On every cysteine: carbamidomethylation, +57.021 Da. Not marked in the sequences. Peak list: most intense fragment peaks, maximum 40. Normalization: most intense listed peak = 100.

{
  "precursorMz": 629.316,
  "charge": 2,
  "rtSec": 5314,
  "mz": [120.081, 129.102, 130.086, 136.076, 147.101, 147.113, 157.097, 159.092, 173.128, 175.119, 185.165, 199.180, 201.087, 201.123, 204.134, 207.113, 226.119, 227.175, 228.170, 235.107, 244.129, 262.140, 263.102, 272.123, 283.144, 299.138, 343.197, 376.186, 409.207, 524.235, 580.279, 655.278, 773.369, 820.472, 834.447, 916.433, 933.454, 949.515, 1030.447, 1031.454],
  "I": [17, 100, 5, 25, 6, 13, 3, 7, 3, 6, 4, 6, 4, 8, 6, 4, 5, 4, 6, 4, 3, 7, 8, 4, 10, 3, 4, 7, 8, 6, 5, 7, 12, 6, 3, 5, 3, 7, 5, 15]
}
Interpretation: VKDFIMDFDK [confident]
Modifications: none | Cleavages seen: 7 of 9 | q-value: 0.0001 | Stretches of unproven order: V1-K2, F4-I5
Labelled peaks: F immonium = 120.081, y1-H2O+ = 129.102, y1-NH3+ = 130.086, y1+ = 147.113, b2+ = 228.170, y2-H2O+ = 244.129, y2+ = 262.140, b3+ = 343.197, DFI internal = 376.186, y3+ = 409.207, y4+ = 524.235, y5+ = 655.278, y8+ = 1030.447

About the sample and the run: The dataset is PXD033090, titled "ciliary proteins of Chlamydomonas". The sample comes from Chlamydomonas reinhardtii. The study asks how different transition zone proteins control the protein composition of cilia in Chlamydomonas reinhardtii. Cilia were isolated from wild type and three transition zone mutants (tctn1, cep290, nphp4) and profiled by label-free proteomics. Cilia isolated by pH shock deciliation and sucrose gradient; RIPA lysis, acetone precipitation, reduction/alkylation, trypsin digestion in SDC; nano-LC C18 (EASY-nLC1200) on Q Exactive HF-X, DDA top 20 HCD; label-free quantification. Experimental condition: strain: 21gr (CC-1690, mt+); genotype: wild type; material: cilia. Protease for the digest: trypsin. Fragmentation used: HCD.